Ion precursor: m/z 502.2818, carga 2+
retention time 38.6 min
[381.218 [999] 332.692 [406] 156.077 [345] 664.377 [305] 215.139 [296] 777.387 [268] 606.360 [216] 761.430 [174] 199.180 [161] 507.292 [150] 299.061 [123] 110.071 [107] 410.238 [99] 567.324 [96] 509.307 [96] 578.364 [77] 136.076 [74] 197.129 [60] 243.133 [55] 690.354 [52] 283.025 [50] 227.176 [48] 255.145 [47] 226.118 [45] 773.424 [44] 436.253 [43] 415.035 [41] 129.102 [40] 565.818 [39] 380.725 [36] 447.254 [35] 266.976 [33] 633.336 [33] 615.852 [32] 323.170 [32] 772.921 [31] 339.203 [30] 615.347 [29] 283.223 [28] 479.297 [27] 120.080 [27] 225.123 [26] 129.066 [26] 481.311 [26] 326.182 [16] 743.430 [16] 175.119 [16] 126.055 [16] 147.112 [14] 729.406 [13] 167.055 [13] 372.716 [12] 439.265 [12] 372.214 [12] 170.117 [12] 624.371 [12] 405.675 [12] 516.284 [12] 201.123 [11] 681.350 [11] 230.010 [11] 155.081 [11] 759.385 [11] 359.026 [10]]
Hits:
1. EIPPGALAVH (99%)
Modifications: none | Formula: C46H74N12O13 | Theoretical neutral mass: 1002.5498 Da | Matched intensity: 65% | Bonds covered: 7 of 9 | Source protein: 3-hydroxy-3-methylglutaryl-CoA lyase, cytoplasmic (HMGCLL1, Q8TB92) | Protein positions: 269-278 | Taxon: Homo sapiens | Precursor neutral mass: 1002.549 Da | Order not fixed by the main ion series: E1-I2, G5-A6
Marked peaks: 110.071 -> imm(H); 129.066 -> GA internal; 155.081 -> PG internal; 156.077 -> y(1); 215.139 -> a(2); 225.123 -> b(2)-H2O; 226.118 -> PGA internal; 243.133 -> b(2); 255.145 -> y(2); 323.170 -> PPGA internal; 326.182 -> y(3); 332.692 -> y(7) 2+; 339.203 -> PGAL internal; 381.218 -> y(8) 2+; 410.238 -> PGALA internal; 436.253 -> PPGAL internal; 439.265 -> y(4); 507.292 -> PPGALA internal; 509.307 -> PGALAV internal; 567.324 -> y(6); 664.377 -> y(7); 761.430 -> y(8)

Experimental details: Species of origin: Homo sapiens. Frag. method: HCD.